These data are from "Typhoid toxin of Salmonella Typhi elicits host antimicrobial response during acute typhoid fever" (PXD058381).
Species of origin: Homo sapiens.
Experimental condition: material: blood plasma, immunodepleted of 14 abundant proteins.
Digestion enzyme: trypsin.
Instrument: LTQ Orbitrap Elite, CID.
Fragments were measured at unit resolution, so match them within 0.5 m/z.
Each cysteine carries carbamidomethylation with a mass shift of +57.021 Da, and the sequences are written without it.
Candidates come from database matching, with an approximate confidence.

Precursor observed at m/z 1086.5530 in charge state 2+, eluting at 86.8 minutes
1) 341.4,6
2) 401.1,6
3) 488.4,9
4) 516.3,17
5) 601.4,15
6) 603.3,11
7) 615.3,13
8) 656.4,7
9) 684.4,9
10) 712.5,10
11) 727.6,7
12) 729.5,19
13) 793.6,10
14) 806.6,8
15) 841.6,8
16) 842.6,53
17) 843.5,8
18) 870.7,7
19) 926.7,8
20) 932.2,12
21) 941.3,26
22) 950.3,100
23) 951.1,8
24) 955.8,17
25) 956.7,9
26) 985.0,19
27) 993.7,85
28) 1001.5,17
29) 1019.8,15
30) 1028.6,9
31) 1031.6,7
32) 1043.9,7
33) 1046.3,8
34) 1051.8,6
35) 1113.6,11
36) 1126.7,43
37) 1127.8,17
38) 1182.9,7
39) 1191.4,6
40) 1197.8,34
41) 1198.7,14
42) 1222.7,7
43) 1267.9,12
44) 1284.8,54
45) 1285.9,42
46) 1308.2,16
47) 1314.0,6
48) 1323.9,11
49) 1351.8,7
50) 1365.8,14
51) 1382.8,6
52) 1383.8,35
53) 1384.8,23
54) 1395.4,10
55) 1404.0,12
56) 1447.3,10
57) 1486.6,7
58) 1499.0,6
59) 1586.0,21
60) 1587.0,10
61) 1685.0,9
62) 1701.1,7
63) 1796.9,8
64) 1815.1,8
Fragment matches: 341.4 y3, 488.4 y4, 601.4 y5, 729.5 y6, 842.6 y7, 955.8 y8, 1126.7 y10, 1197.8 y11, 1284.8 y12, 1383.8 y13, 1499.0 y14, 1586.0 y15, 793.6 y15++, 1701.1 y16, 950.3 y18++, 993.7 y19++, 1685.0 b17, 712.5 y6-NH3, 1051.8 y9-H2O, 1365.8 y13-H2O, 656.4 b7-H2O, 870.7 b9-H2O, 1028.6 b11-H2O, 1815.1 b18-NH3, 843.5 y7 isotope, 956.7 y8 isotope, 1127.8 y10 isotope, 1198.7 y11 isotope, 1285.9 y12 isotope, 1384.8 y13 isotope, 1587.0 y15 isotope
What it could be:
1) SVSPTDSDVSAGNILQLFHGK (prob. 99%)
Mods: none
Formula: C94H150N26O33
Calculated mass: 2171.0859 Da
Precursor mass error: +2.6 ppm
Protein match: Heparin cofactor 2 (SERPIND1, P05546)
Residues: 100-120
Species: Homo sapiens
Peptide ends: one end was not made by the enzyme
Residues the ladder does not order: S1-V2, P4-T5, G12-N13, H19-K21